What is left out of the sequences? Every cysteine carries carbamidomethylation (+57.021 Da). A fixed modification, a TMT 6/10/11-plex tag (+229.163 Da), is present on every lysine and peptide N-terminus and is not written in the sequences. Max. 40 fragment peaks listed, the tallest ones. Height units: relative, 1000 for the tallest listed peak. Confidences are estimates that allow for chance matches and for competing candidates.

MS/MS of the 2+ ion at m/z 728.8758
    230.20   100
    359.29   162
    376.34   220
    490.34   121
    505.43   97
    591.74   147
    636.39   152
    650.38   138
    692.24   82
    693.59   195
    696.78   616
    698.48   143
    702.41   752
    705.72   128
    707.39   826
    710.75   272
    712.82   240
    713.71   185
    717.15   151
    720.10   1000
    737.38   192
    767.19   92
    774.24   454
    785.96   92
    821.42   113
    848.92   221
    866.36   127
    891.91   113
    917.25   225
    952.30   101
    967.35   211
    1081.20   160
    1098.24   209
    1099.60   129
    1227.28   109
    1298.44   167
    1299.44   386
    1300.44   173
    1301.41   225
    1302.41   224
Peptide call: EMTETMEK
Match probability: 99%
PTMs: only the fixed ones
Monoisotopic mass: 1455.7355 Da
Precursor neutral mass: 1455.737 Da
Residues whose order the peaks leave open: none
Marked peaks:
376.34	y(1)
505.43	y(2)
636.39	y(3)
737.38	y(4)
866.36	y(5)
967.35	y(6)
359.29	b(1)
490.34	b(2)
821.42	b(5)
952.30	b(6)
702.41	b(4)-H2O
720.10	precursor-H2O²⁺

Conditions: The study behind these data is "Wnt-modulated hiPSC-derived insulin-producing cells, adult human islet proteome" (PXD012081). The sample derives from Homo sapiens. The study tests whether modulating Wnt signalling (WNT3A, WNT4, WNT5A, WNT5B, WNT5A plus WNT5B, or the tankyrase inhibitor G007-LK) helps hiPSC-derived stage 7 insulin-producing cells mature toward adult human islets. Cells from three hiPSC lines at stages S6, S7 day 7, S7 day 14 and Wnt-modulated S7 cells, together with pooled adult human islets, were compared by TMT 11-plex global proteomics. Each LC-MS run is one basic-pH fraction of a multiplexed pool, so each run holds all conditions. Sample conditions: run type: fraction series; material: hiPSC-derived pancreatic endocrine cells and adult pancreatic islets (mixed in TMT pool); extract: basic pH reversed-phase peptide fraction. The peptides result from digestion with trypsin. Instrument: Orbitrap Fusion, CID. Expect fragment mass errors of up to 0.5 m/z.